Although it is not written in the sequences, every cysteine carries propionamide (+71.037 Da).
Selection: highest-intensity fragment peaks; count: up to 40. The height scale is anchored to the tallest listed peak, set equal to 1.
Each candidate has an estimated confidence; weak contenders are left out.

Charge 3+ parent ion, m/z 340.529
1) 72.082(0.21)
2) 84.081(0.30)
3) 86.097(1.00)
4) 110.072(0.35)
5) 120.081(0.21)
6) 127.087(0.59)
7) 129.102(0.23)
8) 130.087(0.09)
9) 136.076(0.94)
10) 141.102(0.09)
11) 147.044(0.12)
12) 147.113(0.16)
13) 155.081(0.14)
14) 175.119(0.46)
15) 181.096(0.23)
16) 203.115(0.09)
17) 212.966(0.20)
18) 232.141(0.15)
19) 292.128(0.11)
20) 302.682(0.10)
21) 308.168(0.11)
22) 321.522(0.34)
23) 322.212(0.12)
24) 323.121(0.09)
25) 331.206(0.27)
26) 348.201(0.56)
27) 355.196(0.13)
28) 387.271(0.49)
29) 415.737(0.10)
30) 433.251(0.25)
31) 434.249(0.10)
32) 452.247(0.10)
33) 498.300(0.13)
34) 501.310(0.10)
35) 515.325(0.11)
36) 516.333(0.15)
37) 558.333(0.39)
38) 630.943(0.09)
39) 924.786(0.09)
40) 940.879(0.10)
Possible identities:
1. GPGLHGGIVGR	0.99
Mods: none | Formula: C44H74N16O12 | Calculated mass: 1018.5672 Da | Intensity explained: 51% | Cleavages seen: 8 of 10 | Observed mass: 1018.565 Da | Specificity: one end was not made by the enzyme
What each peak is: imm(L/I) at 86.097, a2 at 127.087, y7^2+ at 348.201, y1 at 175.119, y6 at 558.333, imm(H) at 110.072, y10^3+ at 321.522, y3 at 331.206, y9^2+ at 433.251, imm(V) at 72.082, y2 at 232.141, b2 at 155.081, GLH internal at 308.168, y5 at 501.310

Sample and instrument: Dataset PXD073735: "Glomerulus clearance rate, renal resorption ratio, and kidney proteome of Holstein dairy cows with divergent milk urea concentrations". The sample was sourced from Bos taurus. The sample: strain: German Holstein; material: kidney cortex and medulla; medium: total mixed ration, 15% crude protein. The protease here was trypsin. MS instrument: Q Exactive HF.